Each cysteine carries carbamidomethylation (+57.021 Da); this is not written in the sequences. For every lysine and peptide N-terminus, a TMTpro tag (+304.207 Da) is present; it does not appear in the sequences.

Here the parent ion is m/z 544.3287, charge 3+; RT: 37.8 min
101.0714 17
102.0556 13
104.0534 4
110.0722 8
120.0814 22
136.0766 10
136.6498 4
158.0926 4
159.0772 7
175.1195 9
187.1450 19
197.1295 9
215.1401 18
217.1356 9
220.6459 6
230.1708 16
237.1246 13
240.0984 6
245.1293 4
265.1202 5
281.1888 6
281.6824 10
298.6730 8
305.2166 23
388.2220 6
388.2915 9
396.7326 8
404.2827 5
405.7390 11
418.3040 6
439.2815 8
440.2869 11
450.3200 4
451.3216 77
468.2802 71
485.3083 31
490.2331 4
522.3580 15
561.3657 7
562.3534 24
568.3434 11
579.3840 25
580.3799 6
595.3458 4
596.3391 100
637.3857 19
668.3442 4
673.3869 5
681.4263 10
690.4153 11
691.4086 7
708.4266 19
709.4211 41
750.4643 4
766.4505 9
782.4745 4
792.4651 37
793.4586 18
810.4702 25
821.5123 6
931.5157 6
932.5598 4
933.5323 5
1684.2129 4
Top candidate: YQLTLEQK (99%)
PTMs: only the fixed ones
Chemical formula: C62[13C]14H125N13[15N]4O21
Share of listed intensity explained: 64%
Bonds covered: 7 of 7
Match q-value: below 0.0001
Species: Mus musculus
Annotated peaks:
mz,ion
451.3216,y1
579.3840,y2
708.4266,y3
821.5123,y4
468.2802,b1
596.3391,b2
709.4211,b3
810.4702,b4
562.3534,y2-NH3
281.6824,y2-NH3^2
690.4153,y3-H2O
691.4086,b3-H2O
792.4651,b4-H2O
440.2869,a1
568.3434,a2
681.4263,a3
782.4745,a4
187.1450,int(LT-CO)
197.1295,int(LT-H2O)
215.1401,int(LT)
101.0714,imm. Q
102.0556,imm. E
136.0766,imm. Y
305.2166,cleaved tag

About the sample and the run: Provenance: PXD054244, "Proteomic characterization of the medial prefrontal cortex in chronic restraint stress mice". Origin (species): Mus musculus. Recorded for this sample: material: medial prefrontal cortex. Cleavage enzyme: trypsin. The spectra were recorded on Orbitrap Fusion Lumos.